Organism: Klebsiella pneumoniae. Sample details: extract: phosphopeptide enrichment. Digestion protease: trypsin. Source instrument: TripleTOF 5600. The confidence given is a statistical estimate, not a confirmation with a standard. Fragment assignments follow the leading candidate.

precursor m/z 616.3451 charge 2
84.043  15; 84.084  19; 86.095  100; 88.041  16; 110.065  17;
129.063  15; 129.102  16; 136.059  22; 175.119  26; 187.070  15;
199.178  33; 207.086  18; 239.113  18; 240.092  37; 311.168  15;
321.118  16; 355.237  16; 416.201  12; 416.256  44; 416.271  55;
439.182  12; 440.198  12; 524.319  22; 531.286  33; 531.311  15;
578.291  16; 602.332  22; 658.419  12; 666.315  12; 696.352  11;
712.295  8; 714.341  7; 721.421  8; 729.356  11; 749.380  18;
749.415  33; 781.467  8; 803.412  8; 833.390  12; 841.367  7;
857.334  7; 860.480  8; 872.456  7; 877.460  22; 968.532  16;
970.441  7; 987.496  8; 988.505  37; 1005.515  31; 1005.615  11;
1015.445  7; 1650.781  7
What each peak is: 175.119 -> y1; 416.256 -> y4; 531.286 -> y5; 602.332 -> y6; 749.380 -> y7; 877.460 -> y8; 1005.515 -> y9; 355.237 -> b3; 987.496 -> y9-H2O; 199.178 -> a2; 86.095 -> immonium L/I; 88.041 -> immonium D
What it could be:
- LIQQFADAGIR - 99%
Modifications: none
Mass error: +2.9 ppm
Share of listed intensity explained: 38%
Bond coverage: 7 of 10
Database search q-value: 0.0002
Source protein: Translation initiation factor IF-2 (infB, A6TEI7)
Protein positions: 20-30
Measured neutral mass: 1230.676 Da